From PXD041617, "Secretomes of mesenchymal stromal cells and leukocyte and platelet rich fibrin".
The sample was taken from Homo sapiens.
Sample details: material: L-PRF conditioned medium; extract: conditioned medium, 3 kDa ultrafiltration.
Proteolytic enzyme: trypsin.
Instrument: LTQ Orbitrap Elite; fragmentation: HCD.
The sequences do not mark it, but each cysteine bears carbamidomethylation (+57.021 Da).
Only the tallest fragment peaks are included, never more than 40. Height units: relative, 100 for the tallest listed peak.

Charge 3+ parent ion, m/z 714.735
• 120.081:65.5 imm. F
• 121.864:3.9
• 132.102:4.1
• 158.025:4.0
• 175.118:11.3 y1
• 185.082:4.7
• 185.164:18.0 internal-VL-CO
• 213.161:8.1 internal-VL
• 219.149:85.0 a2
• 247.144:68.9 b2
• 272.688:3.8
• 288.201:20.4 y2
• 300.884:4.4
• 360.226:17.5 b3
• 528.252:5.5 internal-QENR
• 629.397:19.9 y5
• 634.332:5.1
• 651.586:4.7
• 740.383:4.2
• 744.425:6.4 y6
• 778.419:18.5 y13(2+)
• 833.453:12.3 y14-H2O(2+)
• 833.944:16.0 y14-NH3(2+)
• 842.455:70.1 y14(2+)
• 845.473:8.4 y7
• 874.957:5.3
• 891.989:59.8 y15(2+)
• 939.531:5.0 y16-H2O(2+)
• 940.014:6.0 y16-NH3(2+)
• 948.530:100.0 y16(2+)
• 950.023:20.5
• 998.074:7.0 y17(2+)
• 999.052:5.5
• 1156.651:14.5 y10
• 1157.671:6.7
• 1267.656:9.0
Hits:
1) FVLVQENRPTLTDIVELR | 99%
Molecular formula: C96H160N26O29
Theoretical neutral mass: 2141.1845 Da
Bond coverage: 11 of 17
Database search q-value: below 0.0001
Source protein: Multimerin-1 (MMRN1, Q13201)
Protein positions: 443-460
Organism: Homo sapiens
Measured neutral mass: 2141.183 Da